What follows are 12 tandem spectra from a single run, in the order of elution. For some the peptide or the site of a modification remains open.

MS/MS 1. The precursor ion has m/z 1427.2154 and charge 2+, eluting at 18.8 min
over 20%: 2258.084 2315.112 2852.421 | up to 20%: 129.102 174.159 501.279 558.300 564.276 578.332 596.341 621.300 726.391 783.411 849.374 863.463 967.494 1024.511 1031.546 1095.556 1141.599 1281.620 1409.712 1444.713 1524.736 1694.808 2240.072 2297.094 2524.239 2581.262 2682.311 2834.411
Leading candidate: GLTGPIGPP[Oxidation]GPAGAP[Oxidation]GDKGEAGPSGPAGPTGAR
Estimated probability: 35%
Peak identities: 2258.084 y26; 2315.112 y27; 1409.712 y16; 1694.808 y19; 1281.620 y15; 1024.511 y12; 1444.713 b17; 1095.556 y13; 967.494 y11; 558.300 y6; 2240.072 y26-H2O; 726.391 y8; 1524.736 y17; 783.411 y9; 1031.546 b12; 863.463 b10; 1141.599 b14-H2O; 2297.094 y27-H2O; 596.341 b7; 501.279 y5; 578.332 b7-H2O

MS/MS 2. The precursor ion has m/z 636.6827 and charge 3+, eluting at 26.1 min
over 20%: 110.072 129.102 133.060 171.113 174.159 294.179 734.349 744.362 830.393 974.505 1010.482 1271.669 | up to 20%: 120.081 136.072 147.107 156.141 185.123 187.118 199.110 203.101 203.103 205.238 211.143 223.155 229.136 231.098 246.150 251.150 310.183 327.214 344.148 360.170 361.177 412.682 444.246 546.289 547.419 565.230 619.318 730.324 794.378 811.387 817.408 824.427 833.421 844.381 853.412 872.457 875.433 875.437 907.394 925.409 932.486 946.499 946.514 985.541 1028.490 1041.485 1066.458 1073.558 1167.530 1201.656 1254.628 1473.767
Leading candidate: HIIAPEYVLKPNVGSDR
Estimated probability: 80%
Peak identities: 744.362 y7; 110.072 Imm-H; 1473.767 y13; 223.155 a2; 872.457 y8; 985.541 y9; 251.150 b2; 824.427 b7

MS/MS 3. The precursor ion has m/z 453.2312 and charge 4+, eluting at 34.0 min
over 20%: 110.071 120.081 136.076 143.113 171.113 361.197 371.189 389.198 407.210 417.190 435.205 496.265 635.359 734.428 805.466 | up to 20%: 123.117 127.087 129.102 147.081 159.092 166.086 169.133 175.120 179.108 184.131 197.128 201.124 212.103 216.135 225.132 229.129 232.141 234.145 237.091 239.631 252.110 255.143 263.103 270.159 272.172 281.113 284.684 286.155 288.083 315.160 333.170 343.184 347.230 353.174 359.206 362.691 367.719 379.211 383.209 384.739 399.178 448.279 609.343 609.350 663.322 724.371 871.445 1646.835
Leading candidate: YPNHSGLGLFDIHSPR
Estimated probability: 99%
Share of listed intensity explained: 27%
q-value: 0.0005
Termini: one end was not made by the enzyme
Order not shown by the fragments: P2-L9
Peak identities: 136.076 Imm-Y; 496.265 y4; 120.081 Imm-F; 110.071 Imm-H; 359.206 y3; 724.371 y6; 871.445 y7; 272.172 y2; 609.350 y5; 1646.835 y15; 175.120 y1; 362.691 y6²⁺; 239.631 y4-H2O²⁺; 255.143 y2-NH3

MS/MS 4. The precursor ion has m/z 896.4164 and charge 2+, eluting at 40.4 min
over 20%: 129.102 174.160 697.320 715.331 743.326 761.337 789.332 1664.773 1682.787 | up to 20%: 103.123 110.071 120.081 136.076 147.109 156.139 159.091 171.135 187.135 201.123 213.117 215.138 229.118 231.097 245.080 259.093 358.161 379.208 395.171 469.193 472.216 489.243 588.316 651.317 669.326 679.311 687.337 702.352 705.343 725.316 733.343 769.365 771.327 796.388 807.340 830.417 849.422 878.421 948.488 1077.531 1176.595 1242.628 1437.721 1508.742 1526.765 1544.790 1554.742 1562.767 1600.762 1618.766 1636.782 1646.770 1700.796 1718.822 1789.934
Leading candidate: EELDEVEVFNVNNNK
Estimated probability: 90%
Share of listed intensity explained: 15%
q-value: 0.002
Termini: one end was not made by the enzyme
Order not shown by the fragments: L3-E5, N12-K15
Peak identities: 129.102 y1-H2O; 849.422 y7; 1077.531 y9; 948.488 y8; 259.093 b2; 489.243 y4; 702.352 y6; 1176.595 y10; 469.193 b4-H2O; 588.316 y5; 231.097 a2; 120.081 Imm-F; 472.216 y4-NH3

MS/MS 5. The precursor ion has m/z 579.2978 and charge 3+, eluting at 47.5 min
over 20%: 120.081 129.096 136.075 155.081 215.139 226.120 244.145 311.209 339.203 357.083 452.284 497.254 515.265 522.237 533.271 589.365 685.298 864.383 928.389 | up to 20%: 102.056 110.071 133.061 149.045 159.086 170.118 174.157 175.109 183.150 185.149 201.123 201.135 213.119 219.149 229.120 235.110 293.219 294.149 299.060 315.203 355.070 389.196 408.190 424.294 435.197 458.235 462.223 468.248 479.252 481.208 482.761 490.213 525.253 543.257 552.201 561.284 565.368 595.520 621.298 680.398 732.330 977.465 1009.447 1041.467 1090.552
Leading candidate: EIPGAIILDQYNNM[Oxidation]K isolated at M+1
Estimated probability: 85%
Share of listed intensity explained: 38%
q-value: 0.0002
Order not shown by the fragments: E1-A5, D9-Q10, M14-K15
Peak identities: 215.139 a2; 339.203 int. IPGA; 226.120 int. PGA; 136.075 Imm-Y; 685.298 y5; 522.237 y4; 928.389 y7; 864.383 y7-CH4SO; 1041.467 y8; 621.298 y5-CH4SO; 468.248 b5; 408.190 y3; 102.056 a1; 458.235 y4-CH4SO; 1090.552 y9-CH4SO; 294.149 y2

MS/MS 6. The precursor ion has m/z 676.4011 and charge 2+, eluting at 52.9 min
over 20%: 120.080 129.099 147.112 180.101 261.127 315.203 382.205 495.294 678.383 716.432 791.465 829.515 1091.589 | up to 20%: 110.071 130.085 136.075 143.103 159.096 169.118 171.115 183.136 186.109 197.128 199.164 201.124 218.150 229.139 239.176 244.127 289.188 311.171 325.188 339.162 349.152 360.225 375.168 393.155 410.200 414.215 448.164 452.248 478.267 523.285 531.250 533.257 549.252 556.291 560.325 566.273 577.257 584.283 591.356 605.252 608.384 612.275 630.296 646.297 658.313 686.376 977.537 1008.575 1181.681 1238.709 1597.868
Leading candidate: LGAN[Ammonia-loss]AILGVSLAAAK
Estimated probability: 70%
Peak identities: 829.515 y9; 495.294 a6; 716.432 y8; 147.112 y1; 171.115 b2; 1238.709 y14; 218.150 y2; 523.285 b6; 410.200 b5; 360.225 y4; 130.085 y1-NH3; 289.188 y3; 201.124 y2-NH3; 591.356 y13²⁺; 311.171 a4; 1181.681 y13; 339.162 b4

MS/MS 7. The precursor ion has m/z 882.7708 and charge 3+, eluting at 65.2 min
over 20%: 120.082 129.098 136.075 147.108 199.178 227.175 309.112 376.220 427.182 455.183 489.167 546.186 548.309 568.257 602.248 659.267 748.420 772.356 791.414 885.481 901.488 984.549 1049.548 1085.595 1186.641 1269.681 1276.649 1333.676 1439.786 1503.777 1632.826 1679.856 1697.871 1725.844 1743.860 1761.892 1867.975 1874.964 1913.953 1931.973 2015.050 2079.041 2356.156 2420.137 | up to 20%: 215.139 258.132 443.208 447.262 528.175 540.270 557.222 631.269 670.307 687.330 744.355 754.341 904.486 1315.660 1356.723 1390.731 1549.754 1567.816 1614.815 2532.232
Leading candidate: IIN[Ammonia-loss]DEFGIEEGLM[Oxidation]TTVHSITATQK
Estimated probability: 70%
Peak identities: 199.178 a2; 1931.973 y18; 885.481 y8; 1503.777 y14; 1743.860 y16-H2O; 2420.137 y22; 1186.641 y11; 1632.826 y15; 748.420 y7; 2079.041 y19; 120.082 Imm-F; 1867.975 y18-CH4SO; 548.309 y5; 772.356 b7; 1085.595 y10; 1333.676 y12; 1439.786 y14-CH4SO; 984.549 y9; 1697.871 y16-CH4SO; 1874.964 y17; 2015.050 y19-CH4SO; 1269.681 y12-CH4SO; 376.220 y3; 1913.953 y18-H2O; 227.175 b2; 568.257 b5; 1614.815 y15-H2O; 744.355 a7; 754.341 b7-H2O; 540.270 a5; 215.139 int. IT; 1315.660 y12-H2O; 447.262 y4

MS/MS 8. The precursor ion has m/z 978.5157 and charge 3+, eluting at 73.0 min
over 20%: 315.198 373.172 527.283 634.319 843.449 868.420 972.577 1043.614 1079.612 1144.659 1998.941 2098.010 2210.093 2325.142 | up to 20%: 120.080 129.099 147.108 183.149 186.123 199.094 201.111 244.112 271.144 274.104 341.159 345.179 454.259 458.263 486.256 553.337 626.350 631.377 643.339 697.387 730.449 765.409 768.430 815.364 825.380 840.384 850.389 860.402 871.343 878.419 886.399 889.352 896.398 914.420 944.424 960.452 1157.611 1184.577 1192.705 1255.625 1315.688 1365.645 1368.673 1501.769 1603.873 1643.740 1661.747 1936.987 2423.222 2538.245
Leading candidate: ASDVIPTITWGTSPQDALPITAAVPDPAK isolated at M+1
Estimated probability: 90%
Share of listed intensity explained: 28%
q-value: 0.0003
Order not shown by the fragments: A1-D3, P6-S13, P14-A17, P19-T21, P25-K29
Peak identities: 1079.612 y11; 527.283 y5; 373.172 b4; 345.179 a4; 274.104 b3; 486.256 b5; 768.430 y8; 697.387 y7; 1603.873 y16; 458.263 a5; 553.337 int. PITAAV; 626.350 y6; 1192.705 y12

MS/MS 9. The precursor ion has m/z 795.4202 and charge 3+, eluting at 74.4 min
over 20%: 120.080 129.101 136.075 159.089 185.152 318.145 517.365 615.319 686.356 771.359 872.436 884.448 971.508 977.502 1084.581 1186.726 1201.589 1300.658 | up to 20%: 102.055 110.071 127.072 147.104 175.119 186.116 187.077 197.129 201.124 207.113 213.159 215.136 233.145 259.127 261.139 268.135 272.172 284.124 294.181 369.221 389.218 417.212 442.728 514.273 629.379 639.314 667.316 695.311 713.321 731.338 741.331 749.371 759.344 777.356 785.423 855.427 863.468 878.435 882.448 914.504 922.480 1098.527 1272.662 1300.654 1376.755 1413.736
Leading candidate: RGD[Methyl]AVEEIPYGVLVWATGNAPR
Estimated probability: 35%
Also possible: RGDAVE[Methyl]EIPYGVLVWATGNAPR, probability 25%; RGDAVEE[Methyl]IPYGVLVWATGNAPR, probability 25%
Peak identities for the first candidate: 872.436 y8; 884.448 b8; 1201.589 b11; 686.356 y7; 615.319 y6; 971.508 y9; 771.359 b7; 136.075 Imm-Y; 159.089 Imm-W; 977.502 y18-NH3²⁺; 1084.581 y10; 318.145 int. PYG; 514.273 y5; 1413.736 b13; 213.159 int. VL; 1300.654 b12; 175.119 y1; 272.172 y2; 1272.662 a12; 442.728 b8²⁺; 417.212 int. PYGV; 102.055 Imm-E

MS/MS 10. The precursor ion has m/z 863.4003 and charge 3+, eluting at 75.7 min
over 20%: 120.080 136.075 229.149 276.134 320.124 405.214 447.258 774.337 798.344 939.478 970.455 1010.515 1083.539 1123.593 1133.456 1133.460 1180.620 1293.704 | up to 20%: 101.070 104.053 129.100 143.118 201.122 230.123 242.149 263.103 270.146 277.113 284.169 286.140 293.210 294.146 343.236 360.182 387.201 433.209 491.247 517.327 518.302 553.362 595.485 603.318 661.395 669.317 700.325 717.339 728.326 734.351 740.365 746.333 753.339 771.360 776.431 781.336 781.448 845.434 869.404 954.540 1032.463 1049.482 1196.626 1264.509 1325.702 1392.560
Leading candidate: M[Oxidation]VHN[Deamidated]GIEYGDMQLITEAYDIMK
Estimated probability: 80%
Peak identities: 1133.456 b10; 970.455 y8; 136.075 Imm-Y; 798.344 b7; 1083.539 y9; 1196.626 y10; 1392.560 b12; 104.053 Imm-M; 869.404 y7; 1264.509 b11; 740.365 y6; 129.100 y1-H2O; 286.140 int. N[Deamidated]GI; 101.070 Imm-Q; 734.351 b7-CH4SO

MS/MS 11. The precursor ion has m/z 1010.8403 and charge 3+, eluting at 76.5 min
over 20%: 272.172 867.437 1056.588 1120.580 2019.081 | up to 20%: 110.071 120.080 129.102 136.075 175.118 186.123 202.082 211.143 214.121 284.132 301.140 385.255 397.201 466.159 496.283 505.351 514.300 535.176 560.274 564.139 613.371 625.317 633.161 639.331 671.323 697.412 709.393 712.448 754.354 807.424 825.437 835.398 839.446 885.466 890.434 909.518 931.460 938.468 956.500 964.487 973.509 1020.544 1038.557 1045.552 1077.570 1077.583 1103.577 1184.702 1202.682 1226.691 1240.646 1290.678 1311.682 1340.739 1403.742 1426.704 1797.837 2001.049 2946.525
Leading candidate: PVSAFHDIPLYADEANGIFNM[Oxidation]VVEIPR
Estimated probability: 98%
Share of listed intensity explained: 53%
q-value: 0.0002
Order not shown by the fragments: P1-H6, E14-N16, N20-M21
Peak identities: 867.437 b8; 1120.580 y9; 272.172 y2; 1056.588 y9-CH4SO; 1797.837 b17; 754.354 b7; 1077.570 b10; 1103.577 y9-NH3; 973.509 y8; 613.371 y5; 1426.704 b13; 514.300 y4; 385.255 y3; 136.075 Imm-Y; 909.518 y8-CH4SO; 1240.646 b11; 1290.678 y11; 956.500 y8-NH3; 120.080 Imm-F; 839.446 a8; 496.283 y4-H2O; 1311.682 b12; 712.448 y6; 964.487 b9; 560.274 int. PLYAD; 175.118 y1; 110.071 Imm-H; 1226.691 y11-CH4SO; 1340.739 y12-CH4SO; 639.331 b6; 890.434 b17-H2O²⁺; 211.143 int. IP

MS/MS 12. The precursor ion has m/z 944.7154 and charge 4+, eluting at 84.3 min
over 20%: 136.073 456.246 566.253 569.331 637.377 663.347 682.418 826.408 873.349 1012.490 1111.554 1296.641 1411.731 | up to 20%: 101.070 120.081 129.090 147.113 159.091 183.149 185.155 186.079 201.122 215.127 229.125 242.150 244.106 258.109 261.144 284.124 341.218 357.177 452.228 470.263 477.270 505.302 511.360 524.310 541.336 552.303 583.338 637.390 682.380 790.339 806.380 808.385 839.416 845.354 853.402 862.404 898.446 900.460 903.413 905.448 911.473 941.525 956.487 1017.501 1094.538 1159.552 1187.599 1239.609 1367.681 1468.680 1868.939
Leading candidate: IVENLIPADPANPDSTEM[Oxidation]LIQEAGQVWYPNSAFK isolated at M+2
Estimated probability: 45%
Also possible: IVENLIP[Oxidation]ADPANPDSTEMLIQEAGQVWYPNSAFK isolated at M+2, probability 15%; IVENLIPADP[Oxidation]ANPDSTEMLIQEAGQVWYPNSAFK isolated at M+2, probability 15%; IVENLIPADPANP[Oxidation]DSTEMLIQEAGQVWYPNSAFK isolated at M+2, probability 15%
Peak identities for the first candidate: 663.347 y6; 1012.490 y8; 826.408 y7; 569.331 b5; 682.418 b6; 1296.641 y11; 1111.554 y9; 456.246 b4; 136.073 Imm-Y; 120.081 Imm-F; 159.091 Imm-W; 284.124 int. PAD; 541.336 a5; 357.177 int. ENL; 470.263 int. ENLI; 1367.681 y12; 552.303 b5-NH3; 258.109 int. QE; 1239.609 y10; 341.218 int. NLI; 147.113 y1; 1094.538 y9-NH3; 101.070 Imm-Q; 242.150 int. IQ

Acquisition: The protein sample was treated with trypsin for digestion.